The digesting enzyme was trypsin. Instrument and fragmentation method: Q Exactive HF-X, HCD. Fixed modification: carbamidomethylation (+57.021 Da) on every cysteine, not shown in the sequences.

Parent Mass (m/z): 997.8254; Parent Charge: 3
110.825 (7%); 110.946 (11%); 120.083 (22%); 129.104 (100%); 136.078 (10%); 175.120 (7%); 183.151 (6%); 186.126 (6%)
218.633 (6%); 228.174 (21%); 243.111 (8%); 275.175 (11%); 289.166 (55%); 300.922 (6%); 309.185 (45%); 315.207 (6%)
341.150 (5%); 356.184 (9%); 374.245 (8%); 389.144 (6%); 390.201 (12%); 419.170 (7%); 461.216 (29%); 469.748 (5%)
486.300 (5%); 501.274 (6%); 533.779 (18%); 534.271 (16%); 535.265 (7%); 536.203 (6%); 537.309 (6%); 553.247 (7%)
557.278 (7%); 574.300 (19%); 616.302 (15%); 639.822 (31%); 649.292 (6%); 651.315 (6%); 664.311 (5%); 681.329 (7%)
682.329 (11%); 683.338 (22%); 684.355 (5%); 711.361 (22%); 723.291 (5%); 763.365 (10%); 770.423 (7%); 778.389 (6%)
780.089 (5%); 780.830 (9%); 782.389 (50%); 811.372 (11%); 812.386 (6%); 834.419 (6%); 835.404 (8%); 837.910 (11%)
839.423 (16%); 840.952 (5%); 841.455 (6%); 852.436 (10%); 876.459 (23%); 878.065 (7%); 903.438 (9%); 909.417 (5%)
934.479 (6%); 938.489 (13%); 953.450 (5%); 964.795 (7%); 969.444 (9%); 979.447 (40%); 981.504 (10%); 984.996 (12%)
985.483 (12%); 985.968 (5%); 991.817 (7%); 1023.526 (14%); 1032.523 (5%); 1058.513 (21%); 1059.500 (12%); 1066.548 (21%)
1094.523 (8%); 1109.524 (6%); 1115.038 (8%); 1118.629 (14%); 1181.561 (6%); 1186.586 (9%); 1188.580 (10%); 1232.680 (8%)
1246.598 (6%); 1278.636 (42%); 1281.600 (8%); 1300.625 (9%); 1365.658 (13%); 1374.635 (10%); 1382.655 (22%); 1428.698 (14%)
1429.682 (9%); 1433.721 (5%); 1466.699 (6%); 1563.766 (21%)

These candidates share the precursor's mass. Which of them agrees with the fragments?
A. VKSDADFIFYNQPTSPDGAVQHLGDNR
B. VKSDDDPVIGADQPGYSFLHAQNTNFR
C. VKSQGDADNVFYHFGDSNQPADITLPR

Candidate A.

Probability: 0.99
Identified fragments:
175.120	y1
289.166	y2
461.216	y4
574.300	y5
711.361	y6
356.184	y6++
839.423	y7
938.489	y8
469.748	y8++
1066.548	y10
533.779	y10++
1181.561	y11
1278.636	y12
639.822	y12++
1365.658	y13
683.338	y13++
1466.699	y14
1563.766	y15
782.389	y15++
903.438	y17++
1058.513	y19++
1115.038	y20++
1188.580	y21++
1281.600	y23++
1382.655	y25++
964.795	y26+++
228.174	b2
315.207	b3
501.274	b5
616.302	b6
763.365	b7
876.459	b8
1023.526	b9
1186.586	b10
1300.625	b11
1428.698	b12
557.278	y5-NH3
837.910	y16-NH3++
991.817	precursor-H2O+++
243.111	NQ internal
341.150	PDGA internal
553.247	FYNQ internal
120.083	imm(F)
136.078	imm(Y)